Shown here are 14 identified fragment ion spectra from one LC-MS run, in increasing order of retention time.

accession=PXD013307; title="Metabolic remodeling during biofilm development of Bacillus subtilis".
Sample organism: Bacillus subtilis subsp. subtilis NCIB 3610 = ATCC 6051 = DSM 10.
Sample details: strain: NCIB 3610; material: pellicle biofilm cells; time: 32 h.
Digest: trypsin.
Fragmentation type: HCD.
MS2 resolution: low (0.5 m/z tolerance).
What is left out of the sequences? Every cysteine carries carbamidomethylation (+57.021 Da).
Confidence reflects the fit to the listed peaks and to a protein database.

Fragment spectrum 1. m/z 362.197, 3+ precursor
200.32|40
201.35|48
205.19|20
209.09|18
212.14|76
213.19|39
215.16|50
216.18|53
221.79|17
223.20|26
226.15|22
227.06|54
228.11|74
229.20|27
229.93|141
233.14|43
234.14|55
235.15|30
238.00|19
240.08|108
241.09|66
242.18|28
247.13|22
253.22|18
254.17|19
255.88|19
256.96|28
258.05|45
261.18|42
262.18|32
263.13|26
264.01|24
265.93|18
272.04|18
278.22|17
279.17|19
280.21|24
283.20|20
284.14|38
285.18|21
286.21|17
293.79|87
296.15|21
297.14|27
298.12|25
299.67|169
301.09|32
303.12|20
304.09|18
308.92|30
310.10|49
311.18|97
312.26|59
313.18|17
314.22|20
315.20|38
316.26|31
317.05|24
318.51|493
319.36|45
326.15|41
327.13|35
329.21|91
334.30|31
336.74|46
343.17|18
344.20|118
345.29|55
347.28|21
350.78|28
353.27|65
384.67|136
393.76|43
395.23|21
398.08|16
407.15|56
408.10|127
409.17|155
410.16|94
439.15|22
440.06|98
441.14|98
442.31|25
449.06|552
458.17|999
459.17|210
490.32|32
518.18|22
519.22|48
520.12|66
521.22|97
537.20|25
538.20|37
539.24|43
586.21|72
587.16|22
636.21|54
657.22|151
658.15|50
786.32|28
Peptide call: GLQEAKPGER (firm, 99%)
Matched intensity: 30% | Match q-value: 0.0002 | Precursor neutral mass: 1083.569 Da
Assigned peaks:
293.79 y(5)^2
329.21 y(6)^2
344.20 y(3)-17
384.67 y(7)-18^2
440.06 y(4)-18
458.17 y(4)
459.17 y(4) M+1
586.21 y(5)
587.16 y(5) M+1
657.22 y(6)
658.15 y(6) M+1
786.32 y(7)

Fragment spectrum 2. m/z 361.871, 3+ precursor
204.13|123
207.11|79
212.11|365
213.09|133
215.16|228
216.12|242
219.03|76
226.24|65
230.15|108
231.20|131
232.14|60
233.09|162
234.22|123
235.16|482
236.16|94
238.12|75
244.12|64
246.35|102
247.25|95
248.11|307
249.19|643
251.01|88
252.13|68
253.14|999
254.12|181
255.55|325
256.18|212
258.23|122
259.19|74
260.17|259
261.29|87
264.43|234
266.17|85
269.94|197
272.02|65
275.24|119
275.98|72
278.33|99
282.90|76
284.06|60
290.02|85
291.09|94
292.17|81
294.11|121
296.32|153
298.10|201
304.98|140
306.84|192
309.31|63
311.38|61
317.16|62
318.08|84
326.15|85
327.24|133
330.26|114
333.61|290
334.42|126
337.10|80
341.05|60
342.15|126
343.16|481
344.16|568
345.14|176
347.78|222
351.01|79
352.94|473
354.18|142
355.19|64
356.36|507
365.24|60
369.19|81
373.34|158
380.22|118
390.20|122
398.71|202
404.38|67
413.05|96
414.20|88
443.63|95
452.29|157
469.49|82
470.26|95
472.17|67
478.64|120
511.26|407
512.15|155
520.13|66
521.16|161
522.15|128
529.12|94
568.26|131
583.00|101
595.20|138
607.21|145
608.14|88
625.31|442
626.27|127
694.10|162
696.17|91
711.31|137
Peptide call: KCEHGVILK (firm, 99%)
Matched intensity: 6% | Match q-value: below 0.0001 | Precursor neutral mass: 1082.591 Da
Assigned peaks:
260.17 y(2)
278.33 b(4)^2
306.84 b(5)^2
373.34 y(3)
469.49 b(8)^2 or y(8)-18^2
711.31 b(6)

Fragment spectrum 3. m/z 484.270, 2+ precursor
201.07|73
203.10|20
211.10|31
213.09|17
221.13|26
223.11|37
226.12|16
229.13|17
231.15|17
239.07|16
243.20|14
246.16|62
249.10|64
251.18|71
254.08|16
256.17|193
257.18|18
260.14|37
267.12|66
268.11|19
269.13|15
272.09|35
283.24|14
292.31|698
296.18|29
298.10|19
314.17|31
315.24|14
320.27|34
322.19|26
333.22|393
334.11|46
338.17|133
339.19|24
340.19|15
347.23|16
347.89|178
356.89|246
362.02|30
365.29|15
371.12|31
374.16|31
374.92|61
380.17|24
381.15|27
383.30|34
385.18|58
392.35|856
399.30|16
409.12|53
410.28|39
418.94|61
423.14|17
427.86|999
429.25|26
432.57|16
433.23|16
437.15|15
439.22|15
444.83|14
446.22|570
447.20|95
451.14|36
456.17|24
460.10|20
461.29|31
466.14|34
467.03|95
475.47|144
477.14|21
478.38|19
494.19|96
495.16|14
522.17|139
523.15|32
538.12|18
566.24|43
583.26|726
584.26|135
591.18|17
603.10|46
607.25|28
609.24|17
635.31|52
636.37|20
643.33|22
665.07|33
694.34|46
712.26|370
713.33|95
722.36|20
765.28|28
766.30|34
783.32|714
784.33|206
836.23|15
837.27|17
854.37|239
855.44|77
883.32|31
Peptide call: LAAEHLSAR (firm, 99%)
Matched intensity: 76% | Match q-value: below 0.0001 | Precursor neutral mass: 966.525 Da
Assigned peaks:
246.16 y(2)
256.17 b(3)
292.31 y(5)^2
333.22 y(3)
356.89 y(6)^2
385.18 b(4)
392.35 y(7)^2
427.86 y(8)^2
446.22 y(4)
447.20 y(4) M+1
475.47 parent-18^2
494.19 a(5)
522.17 b(5)
523.15 b(5) M+1
566.24 y(5)-17
583.26 y(5)
584.26 y(5) M+1
607.25 a(6)
635.31 b(6)
636.37 b(6) M+1
712.26 y(6)
713.33 y(6) M+1
722.36 b(7)
766.30 y(7)-17
783.32 y(7)
784.33 y(7) M+1
854.37 y(8)
855.44 y(8) M+1

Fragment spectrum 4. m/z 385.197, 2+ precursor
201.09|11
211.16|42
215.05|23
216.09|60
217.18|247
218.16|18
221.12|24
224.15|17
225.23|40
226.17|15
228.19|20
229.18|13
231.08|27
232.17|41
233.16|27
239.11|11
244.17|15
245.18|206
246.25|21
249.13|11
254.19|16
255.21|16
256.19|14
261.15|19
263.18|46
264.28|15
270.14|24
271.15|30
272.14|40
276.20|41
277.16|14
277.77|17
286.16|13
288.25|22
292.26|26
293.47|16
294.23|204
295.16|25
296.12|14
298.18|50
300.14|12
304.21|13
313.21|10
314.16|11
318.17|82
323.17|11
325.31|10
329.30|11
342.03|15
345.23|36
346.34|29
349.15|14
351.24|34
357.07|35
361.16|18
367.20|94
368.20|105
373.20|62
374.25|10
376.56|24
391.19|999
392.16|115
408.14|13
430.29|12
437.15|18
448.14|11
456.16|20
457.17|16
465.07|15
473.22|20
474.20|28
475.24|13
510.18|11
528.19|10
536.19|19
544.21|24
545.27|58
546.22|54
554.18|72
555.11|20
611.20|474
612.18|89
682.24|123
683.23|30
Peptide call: SAGYPFK (firm, 98%)
Matched intensity: 52% | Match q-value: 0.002 | Precursor neutral mass: 768.379 Da
Assigned peaks:
216.09 b(3)
276.20 y(2)-18
294.23 y(2)
373.20 y(3)-18
374.25 y(3)-18 M+1
391.19 y(3)
392.16 y(3) M+1
554.18 y(4)
555.11 y(4) M+1
611.20 y(5)
612.18 y(5) M+1
682.24 y(6)
683.23 y(6) M+1

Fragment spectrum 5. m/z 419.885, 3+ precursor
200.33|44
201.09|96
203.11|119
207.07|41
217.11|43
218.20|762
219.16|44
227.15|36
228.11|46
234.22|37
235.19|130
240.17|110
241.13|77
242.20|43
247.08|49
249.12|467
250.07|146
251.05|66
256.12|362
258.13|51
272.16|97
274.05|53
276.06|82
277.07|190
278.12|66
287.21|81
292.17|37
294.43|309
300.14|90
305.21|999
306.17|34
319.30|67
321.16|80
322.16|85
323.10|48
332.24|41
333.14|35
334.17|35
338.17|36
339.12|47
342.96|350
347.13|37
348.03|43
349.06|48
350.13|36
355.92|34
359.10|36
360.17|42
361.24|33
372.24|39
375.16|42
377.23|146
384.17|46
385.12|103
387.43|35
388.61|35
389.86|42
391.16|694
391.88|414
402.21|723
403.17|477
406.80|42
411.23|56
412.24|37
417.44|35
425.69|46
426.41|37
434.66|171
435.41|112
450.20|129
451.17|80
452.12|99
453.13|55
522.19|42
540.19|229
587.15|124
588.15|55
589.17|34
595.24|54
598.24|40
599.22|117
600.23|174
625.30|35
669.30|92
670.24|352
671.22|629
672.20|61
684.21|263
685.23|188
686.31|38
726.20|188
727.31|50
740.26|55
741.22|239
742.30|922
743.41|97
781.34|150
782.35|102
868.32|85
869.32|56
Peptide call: IYLSPPHMSGR (firm, 99%)
Matched intensity: 26% | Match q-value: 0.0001 | Precursor neutral mass: 1256.633 Da
Assigned peaks:
249.12 a(2)
277.07 b(2)
294.43 y(5)^2
342.96 y(6)^2
391.16 y(7)^2
434.66 y(8)^2
450.20 y(4)
587.15 y(5)
588.15 y(5) M+1
671.22 b(6)
672.20 b(6) M+1
684.21 y(6)
781.34 y(7)
868.32 y(8)
869.32 y(8) M+1

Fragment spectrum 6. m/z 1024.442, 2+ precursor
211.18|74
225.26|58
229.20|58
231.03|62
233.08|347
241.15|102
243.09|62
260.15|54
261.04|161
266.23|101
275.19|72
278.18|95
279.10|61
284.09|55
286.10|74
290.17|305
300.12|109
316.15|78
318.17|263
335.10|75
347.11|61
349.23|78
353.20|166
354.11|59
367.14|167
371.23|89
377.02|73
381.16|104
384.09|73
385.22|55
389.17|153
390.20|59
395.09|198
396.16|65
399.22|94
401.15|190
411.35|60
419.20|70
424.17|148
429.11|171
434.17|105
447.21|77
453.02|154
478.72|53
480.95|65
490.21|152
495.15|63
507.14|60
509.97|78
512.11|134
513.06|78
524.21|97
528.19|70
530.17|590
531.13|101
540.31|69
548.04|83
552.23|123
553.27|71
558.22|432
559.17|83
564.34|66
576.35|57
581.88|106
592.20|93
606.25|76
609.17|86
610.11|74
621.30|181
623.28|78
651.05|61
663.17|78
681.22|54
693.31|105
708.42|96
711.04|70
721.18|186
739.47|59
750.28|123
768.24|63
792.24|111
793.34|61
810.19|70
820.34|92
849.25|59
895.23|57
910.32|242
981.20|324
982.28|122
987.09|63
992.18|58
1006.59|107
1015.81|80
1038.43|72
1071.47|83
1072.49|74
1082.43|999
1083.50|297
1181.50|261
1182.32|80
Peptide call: EEGPYYAGVTACEMTVDR (firm, 99%)
Matched intensity: 38% | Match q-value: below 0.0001 | Precursor neutral mass: 2046.869 Da
Assigned peaks:
231.03 a(2)
290.17 y(2)
316.15 b(3)
389.17 y(3)
395.09 b(4)-18
396.16 b(4)-18 M+1
490.21 y(4)
558.22 b(5)-18
559.17 b(5)-18 M+1
621.30 y(5)
721.18 b(6)-18
750.28 y(6)
792.24 b(7)-18
793.34 b(7)-18 M+1
849.25 b(8)-18
910.32 y(7)
981.20 y(8)
982.28 y(8) M+1
1082.43 y(9)
1083.50 y(9) M+1
1181.50 y(10)
1182.32 y(10) M+1

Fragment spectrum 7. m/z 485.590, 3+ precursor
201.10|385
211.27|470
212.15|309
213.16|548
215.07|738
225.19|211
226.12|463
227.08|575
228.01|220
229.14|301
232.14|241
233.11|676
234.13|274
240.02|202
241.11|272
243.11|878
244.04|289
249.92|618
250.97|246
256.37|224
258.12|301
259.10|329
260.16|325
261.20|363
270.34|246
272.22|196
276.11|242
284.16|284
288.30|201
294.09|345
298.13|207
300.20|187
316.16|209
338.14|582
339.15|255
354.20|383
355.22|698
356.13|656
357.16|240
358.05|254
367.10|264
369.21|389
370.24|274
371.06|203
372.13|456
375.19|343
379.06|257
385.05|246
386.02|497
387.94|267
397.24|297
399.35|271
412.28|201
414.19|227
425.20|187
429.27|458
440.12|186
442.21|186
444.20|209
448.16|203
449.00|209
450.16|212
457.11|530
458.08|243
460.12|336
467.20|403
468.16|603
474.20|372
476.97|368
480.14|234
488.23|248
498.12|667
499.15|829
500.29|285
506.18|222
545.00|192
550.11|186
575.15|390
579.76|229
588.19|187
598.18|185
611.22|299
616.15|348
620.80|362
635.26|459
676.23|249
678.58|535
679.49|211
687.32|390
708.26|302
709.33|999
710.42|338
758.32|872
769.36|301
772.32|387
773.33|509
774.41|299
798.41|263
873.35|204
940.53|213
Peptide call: VDGDKFSAFIVEK (firm, 99%)
Matched intensity: 11% | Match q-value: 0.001 | Precursor neutral mass: 1453.748 Da
Assigned peaks:
215.07 b(2)
272.22 b(3)
276.11 y(2)
354.20 y(6)^2
375.19 y(3)
397.24 y(7)^2
488.23 y(4)
620.80 y(11)^2
635.26 y(5)
678.58 y(12)^2
940.53 y(8)

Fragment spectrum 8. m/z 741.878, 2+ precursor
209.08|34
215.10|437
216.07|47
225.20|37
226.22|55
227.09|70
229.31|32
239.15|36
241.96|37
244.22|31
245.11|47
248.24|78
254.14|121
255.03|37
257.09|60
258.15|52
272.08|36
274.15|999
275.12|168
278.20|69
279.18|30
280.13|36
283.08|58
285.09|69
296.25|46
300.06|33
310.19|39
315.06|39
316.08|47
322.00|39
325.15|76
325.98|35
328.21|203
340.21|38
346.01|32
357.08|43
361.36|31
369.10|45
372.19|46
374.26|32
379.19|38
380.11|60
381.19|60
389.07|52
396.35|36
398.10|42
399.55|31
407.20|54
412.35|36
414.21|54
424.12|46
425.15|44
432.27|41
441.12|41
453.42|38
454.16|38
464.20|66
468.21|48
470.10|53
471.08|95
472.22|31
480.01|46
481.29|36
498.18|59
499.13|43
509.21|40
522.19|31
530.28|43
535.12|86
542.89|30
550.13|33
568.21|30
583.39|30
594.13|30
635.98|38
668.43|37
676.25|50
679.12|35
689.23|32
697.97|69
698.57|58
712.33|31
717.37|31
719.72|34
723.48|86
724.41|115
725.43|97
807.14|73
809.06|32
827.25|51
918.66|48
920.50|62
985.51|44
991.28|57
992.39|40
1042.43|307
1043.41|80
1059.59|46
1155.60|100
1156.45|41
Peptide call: TILIGGTEYAGEMK (firm, 99%)
Matched intensity: 23% | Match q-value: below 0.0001 | Precursor neutral mass: 1481.741 Da
Assigned peaks:
215.10 b(2)
278.20 y(2)
310.19 b(3)-18
328.21 b(3)
407.20 y(3)
464.20 y(4)
535.12 y(5)
827.25 y(7)
985.51 y(9)
1042.43 y(10)
1043.41 y(10) M+1
1155.60 y(11)
1156.45 y(11) M+1

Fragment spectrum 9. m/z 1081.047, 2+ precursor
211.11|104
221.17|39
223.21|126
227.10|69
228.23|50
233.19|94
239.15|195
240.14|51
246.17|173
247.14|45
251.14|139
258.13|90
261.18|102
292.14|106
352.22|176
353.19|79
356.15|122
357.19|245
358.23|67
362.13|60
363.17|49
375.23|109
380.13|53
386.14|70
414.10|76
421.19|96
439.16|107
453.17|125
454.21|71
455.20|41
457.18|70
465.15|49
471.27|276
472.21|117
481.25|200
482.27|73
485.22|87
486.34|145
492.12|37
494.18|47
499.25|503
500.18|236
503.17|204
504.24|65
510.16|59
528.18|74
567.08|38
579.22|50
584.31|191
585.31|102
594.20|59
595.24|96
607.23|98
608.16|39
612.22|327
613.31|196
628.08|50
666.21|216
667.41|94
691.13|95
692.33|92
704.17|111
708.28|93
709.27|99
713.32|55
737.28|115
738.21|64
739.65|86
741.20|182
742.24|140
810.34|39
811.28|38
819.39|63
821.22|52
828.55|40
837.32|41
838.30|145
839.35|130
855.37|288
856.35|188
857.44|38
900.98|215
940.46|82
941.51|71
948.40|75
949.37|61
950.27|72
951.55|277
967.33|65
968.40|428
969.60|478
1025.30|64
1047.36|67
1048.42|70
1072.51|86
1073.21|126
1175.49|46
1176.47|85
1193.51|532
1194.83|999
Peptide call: IFTHIENLPEETAYQEVK (firm, 99%)
Matched intensity: 40% | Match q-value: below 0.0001 | Precursor neutral mass: 2160.079 Da
Assigned peaks:
246.17 y(2)
261.18 b(2)
362.13 b(3)
375.23 y(3)
471.27 a(4)
481.25 b(4)-18
482.27 b(4)-18 M+1
485.22 y(4)-18
499.25 b(4)
503.17 y(4)
504.24 y(4) M+1
584.31 a(5)
594.20 b(5)-18
612.22 b(5)
666.21 y(5)
713.32 a(6)
737.28 y(6)
738.21 y(6) M+1
741.20 b(6)
837.32 b(7)-18
838.30 y(7) or b(7)-17
855.37 b(7)
856.35 b(7) M+1
940.46 a(8)
967.33 y(8)
968.40 b(8)
1047.36 b(9)-18
1048.42 b(9)-17
1175.49 y(10)-18
1176.47 b(10)-18 or y(10)-17
1193.51 y(10)

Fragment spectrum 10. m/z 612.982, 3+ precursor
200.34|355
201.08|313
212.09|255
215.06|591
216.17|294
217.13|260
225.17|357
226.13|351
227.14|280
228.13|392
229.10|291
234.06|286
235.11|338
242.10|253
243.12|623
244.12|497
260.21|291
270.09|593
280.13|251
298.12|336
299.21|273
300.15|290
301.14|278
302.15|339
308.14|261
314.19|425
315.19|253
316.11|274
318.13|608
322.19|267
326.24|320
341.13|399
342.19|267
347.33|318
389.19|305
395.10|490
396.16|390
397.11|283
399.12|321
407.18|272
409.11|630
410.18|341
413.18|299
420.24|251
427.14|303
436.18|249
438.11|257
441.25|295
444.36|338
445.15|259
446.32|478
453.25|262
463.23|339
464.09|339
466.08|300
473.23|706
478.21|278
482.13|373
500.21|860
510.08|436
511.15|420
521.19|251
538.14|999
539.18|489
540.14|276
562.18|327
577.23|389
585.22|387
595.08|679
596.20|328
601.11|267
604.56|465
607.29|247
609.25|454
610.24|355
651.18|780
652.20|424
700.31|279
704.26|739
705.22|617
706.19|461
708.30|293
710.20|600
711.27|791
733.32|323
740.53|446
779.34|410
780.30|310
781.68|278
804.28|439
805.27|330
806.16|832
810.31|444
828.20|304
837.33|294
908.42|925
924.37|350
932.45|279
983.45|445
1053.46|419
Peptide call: GIVAQNLTNM[Oxidation]QIESFR (firm, 99%)
Matched intensity: 13% | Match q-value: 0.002 | Precursor neutral mass: 1835.924 Da
Assigned peaks:
242.10 a(3)
270.09 b(3)
322.19 y(2)
341.13 b(4)
399.12 b(8)^2
409.11 y(3)
538.14 y(4)
651.18 y(5)
652.20 y(5) M+1
779.34 y(6)

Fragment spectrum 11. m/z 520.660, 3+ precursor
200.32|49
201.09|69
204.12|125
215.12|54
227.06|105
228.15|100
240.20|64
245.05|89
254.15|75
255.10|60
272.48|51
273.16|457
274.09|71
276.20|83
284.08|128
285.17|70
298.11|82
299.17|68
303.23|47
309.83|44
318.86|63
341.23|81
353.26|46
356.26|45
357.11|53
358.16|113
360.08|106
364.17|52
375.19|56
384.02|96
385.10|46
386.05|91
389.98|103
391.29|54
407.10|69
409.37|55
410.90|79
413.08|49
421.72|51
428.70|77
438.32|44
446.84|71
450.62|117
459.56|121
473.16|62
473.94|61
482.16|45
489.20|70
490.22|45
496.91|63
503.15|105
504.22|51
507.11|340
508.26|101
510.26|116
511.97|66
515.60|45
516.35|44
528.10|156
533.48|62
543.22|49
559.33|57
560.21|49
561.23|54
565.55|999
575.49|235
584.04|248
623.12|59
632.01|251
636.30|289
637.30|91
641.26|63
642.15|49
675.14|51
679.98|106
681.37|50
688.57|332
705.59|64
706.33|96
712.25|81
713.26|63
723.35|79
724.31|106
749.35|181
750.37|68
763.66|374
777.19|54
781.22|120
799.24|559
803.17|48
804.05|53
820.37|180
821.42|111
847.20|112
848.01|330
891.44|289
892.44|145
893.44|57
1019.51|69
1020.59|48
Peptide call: ALLLHLRPVTLEGK (good, 95%)
Matched intensity: 19% | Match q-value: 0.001 | Precursor neutral mass: 1558.958 Da
Assigned peaks:
204.12 y(2)
273.16 b(7)^3
298.11 b(3)
384.02 y(10)^3
450.62 y(8)^2
459.56 y(12)^3
507.11 y(9)^2
575.49 y(10)^2
632.01 y(11)^2
688.57 y(12)^2

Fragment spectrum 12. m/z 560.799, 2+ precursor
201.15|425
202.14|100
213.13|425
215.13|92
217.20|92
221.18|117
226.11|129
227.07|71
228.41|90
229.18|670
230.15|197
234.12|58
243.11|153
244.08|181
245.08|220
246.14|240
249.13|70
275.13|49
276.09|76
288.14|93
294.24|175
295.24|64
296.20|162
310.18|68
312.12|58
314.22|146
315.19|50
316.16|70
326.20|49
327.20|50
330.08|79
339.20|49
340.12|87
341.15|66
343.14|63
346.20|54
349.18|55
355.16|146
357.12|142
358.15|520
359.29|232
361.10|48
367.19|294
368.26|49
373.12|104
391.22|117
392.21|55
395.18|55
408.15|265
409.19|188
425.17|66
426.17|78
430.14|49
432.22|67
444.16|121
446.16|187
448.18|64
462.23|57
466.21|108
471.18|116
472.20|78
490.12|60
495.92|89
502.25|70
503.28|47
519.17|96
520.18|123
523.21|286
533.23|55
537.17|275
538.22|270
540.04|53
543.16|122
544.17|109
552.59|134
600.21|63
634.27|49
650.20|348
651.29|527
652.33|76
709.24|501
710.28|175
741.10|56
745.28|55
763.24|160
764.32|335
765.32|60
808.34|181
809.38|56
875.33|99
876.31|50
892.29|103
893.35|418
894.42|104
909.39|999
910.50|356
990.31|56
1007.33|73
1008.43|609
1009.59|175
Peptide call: LDELLENFK (firm, 99%)
Matched intensity: 24% | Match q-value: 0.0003 | Precursor neutral mass: 1119.583 Da
Assigned peaks:
201.15 a(2)
229.18 b(2)
276.09 y(2)-18
294.24 y(2)
330.08 a(3)
340.12 b(3)-18
358.15 b(3)
391.22 y(3)-17
408.15 y(3)
471.18 b(4)
519.17 y(4)-18
520.18 y(4)-17
537.17 y(4)
650.20 y(5)
745.28 y(6)-18
763.24 y(6)
892.29 y(7)
1007.33 y(8)

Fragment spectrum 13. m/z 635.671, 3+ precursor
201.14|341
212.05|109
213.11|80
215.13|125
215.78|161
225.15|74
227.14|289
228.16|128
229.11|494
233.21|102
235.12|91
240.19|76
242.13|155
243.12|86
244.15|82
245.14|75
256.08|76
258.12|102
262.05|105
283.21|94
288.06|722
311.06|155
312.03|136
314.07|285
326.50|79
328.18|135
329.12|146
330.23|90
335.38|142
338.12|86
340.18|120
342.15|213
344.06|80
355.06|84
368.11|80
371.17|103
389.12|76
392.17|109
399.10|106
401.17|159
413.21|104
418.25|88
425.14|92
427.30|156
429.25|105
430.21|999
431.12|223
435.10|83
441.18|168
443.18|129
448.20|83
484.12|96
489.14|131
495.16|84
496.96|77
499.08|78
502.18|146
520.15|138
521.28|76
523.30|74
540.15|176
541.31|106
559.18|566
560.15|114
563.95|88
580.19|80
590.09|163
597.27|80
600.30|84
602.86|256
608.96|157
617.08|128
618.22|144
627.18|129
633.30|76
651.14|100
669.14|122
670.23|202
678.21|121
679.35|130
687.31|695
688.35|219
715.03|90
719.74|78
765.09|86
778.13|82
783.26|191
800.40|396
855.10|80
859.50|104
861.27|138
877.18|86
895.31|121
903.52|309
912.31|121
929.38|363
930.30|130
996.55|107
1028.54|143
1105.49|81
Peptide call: VVDLLSSYVELQEPASR (firm, 99%)
Matched intensity: 32% | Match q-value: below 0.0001 | Precursor neutral mass: 1903.991 Da
Assigned peaks:
262.05 y(2)
314.07 b(3)
344.06 y(6)^2
430.21 y(4)
431.12 y(4) M+1
523.30 b(5)-17
559.18 y(5)
560.15 y(5) M+1
670.23 y(6)-17
687.31 y(6)
688.35 y(6) M+1
800.40 y(7)
903.52 y(16)^2
929.38 y(8)
930.30 y(8) M+1
1028.54 y(9)
1105.49 b(10)

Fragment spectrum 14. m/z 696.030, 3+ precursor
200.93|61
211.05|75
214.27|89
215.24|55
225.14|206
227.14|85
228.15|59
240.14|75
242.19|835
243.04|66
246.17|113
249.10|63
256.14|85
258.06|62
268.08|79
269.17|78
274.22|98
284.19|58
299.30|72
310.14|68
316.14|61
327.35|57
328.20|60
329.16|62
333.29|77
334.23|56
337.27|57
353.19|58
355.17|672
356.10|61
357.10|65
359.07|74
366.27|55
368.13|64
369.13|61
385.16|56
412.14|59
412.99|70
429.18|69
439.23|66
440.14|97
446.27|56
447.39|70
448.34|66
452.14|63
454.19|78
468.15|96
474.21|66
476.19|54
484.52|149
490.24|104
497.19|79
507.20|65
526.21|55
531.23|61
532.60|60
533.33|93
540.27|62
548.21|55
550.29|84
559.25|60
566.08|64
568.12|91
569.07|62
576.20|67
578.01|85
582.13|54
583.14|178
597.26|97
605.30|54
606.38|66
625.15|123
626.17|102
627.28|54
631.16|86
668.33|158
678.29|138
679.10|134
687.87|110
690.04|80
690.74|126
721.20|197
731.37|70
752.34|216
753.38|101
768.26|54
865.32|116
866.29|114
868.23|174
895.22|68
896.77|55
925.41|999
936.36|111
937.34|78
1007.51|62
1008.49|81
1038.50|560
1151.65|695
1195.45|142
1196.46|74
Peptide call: IAAAFEQYGQAAIFDMIVK (good, 90%)
Matched intensity: 15% | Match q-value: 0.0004 | Precursor neutral mass: 2085.068 Da
Assigned peaks:
246.17 y(2)
256.14 b(3)
474.21 b(5)
476.19 b(9)^2
490.24 y(4)
568.12 y(10)^2
597.26 y(11)^2
605.30 y(5)
668.33 b(13)^2
678.29 y(12)^2
731.37 b(7)
752.34 y(6)
753.38 y(6) M+1
865.32 y(7)
936.36 y(8)
937.34 y(8) M+1
1007.51 y(9)